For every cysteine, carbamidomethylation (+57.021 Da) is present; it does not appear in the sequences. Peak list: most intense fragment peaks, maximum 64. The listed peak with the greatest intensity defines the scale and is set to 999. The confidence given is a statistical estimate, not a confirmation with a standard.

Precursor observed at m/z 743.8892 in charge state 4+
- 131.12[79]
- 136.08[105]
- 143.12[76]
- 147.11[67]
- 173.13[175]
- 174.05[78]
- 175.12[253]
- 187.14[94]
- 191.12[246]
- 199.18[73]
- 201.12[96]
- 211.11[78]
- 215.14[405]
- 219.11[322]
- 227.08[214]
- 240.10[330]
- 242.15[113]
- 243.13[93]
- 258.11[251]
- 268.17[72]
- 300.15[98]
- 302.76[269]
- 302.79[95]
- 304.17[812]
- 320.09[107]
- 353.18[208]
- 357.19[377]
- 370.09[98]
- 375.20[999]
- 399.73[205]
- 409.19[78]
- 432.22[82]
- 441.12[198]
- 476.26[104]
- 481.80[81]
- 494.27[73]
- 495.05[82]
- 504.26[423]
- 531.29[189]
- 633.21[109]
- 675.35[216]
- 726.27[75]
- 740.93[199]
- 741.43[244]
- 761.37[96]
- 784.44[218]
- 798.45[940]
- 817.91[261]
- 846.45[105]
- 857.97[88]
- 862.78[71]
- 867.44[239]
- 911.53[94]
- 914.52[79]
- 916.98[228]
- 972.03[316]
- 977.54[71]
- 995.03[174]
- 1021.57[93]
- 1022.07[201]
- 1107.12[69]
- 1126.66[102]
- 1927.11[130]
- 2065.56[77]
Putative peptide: EQLQDM(ox)GLVDLFSPEKSKLPGIVAEGR
Chance of being right: 0.99
Mods: oxidation on M6 | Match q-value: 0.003 | Source protein: Antithrombin-III (SERPINC1, P01008) | Taxon: Homo sapiens | Observed mass: 2971.528 Da | Residues whose order the peaks leave open: E1-Q2, L3-L8, P14-K16, S17-K18, P20-I22, A24-G26
Identified fragments:
m/z 798.45: y8
m/z 240.10: b2-H2O
m/z 972.03: y18++
m/z 175.12: y1
m/z 258.11: b2
m/z 741.43: y14++ 13C
m/z 784.44: y15++
m/z 353.18: b3-H2O
m/z 399.73: y8++
m/z 1022.07: y19++ 13C
m/z 740.93: y14++
m/z 531.29: y5
m/z 320.09: DM(ox)G internal
m/z 1126.66: y11
m/z 300.15: VAE internal
m/z 911.53: y9
m/z 1021.57: y19++
m/z 857.97: y16++
m/z 432.22: y4
m/z 914.52: y17++
m/z 268.17: LPG internal

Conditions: Derived from Homo sapiens. Recorded for this sample: material: dental calculus; extract: demineralized, SP3 protein extraction. Digestion: trypsin. The measurements were made on Q Exactive.